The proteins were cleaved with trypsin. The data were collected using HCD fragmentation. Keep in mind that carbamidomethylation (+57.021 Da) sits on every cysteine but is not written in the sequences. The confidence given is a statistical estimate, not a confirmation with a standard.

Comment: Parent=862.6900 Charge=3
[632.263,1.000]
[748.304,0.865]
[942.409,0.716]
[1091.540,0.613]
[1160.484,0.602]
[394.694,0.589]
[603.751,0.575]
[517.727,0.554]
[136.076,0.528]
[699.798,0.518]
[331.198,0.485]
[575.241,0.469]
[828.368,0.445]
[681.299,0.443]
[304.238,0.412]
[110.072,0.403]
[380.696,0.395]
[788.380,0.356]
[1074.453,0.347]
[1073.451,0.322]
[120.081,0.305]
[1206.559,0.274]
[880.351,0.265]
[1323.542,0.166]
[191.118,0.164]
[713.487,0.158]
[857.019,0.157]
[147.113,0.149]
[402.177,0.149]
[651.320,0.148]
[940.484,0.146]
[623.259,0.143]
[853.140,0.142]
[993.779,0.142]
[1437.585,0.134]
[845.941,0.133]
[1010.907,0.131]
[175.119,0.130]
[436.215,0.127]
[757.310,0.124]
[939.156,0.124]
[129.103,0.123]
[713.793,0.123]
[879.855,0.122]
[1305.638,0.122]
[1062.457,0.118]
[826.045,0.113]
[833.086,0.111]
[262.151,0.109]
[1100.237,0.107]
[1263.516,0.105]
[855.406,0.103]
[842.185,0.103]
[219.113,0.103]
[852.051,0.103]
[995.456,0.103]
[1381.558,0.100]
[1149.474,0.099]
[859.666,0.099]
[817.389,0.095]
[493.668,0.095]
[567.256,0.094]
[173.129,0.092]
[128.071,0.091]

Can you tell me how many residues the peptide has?
24 amino acid residues.

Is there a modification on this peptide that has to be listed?
Yes, the following: acetylation on the N-terminus.

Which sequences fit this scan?
[Acetyl]-GPPSRGGHMDDGGYSMNFNMSSSR (99%)

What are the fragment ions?
110.072 immonium H, 120.081 immonium F, 136.076 immonium Y, 175.119 y_1, 262.151 y_2, 394.694 b_8++, 436.215 y_4, 517.727 b_10++, 567.256 y_5, 575.241 b_11++, 603.751 b_12++, 623.259 b_13-H2O++, 632.263 b_13++, 651.320 b_7, 681.299 y_6, 713.793 b_14++, 748.304 b_15-H2O++, 757.310 b_15++, 788.380 b_8, 828.368 y_7, 857.019 precursor-NH3+++, 879.855 b_17++, 942.409 y_8, 1073.451 y_9, 1074.453 y_9 13C, 1149.474 b_11, 1160.484 y_10, 1263.516 b_13, 1323.542 y_11, 1437.585 y_13

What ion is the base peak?
That's b_13++ at m/z 632.263, in other words the first 13 residues (GPPSRGGHMDDGG), charge 2+.

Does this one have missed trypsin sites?
The missed-cleavage count is 1, with no cut after R5.

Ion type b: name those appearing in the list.
b7, b8, b10, b11, b12, b13, b14, b15 and b17.

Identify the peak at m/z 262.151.
The peak at m/z 262.151 is the ion y_2, which here means the last 2 residues (SR), charge 1+.